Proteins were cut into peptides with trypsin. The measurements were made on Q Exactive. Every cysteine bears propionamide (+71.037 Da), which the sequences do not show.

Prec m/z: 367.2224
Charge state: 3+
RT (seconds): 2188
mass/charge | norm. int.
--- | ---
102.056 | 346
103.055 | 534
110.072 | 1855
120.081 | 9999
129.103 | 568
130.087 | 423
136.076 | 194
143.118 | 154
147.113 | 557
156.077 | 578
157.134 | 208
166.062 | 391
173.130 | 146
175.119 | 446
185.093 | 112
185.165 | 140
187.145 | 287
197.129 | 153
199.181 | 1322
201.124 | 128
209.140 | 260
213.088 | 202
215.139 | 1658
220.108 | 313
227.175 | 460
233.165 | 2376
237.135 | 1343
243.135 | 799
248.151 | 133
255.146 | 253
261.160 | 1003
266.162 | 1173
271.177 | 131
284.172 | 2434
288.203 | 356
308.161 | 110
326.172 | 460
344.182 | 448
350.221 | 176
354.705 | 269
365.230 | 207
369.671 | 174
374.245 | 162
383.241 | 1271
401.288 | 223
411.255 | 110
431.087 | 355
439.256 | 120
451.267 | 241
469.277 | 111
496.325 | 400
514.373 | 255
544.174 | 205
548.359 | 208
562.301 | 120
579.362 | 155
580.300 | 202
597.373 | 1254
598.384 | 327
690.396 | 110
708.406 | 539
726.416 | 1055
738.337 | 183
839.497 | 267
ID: FLLETIVHK
Certainty: 99%
Molecular formula: C53H86N12O13
Mass error: +1.5 ppm
Backbone bonds with an ion: 7 of 8
Precursor neutral mass: 1098.645 Da
Annotation: 102.056 -> E immonium, 110.072 -> H immonium, 120.081 -> F immonium, 129.103 -> y1-H2O, 130.087 -> y1-NH3, 147.113 -> y1, 187.145 -> int(TI-CO), 197.129 -> int(TI-H2O), 199.181 -> int(LL-CO), 209.140 -> int(VH-CO), 215.139 -> int(TI), 227.175 -> int(LL), 233.165 -> a2, 237.135 -> int(VH), 243.135 -> int(LE), 261.160 -> b2, 266.162 -> y2-H2O, 284.172 -> y2, 326.172 -> int(LET-H2O), 344.182 -> int(LET), 350.221 -> int(IVH), 354.705 -> y6-H2O²⁺, 365.230 -> y3-H2O, 374.245 -> b3, 383.241 -> y3, 451.267 -> int(TIVH), 496.325 -> y4, 579.362 -> y5-H2O, 597.373 -> y5, 708.406 -> y6-H2O, 726.416 -> y6, 839.497 -> y7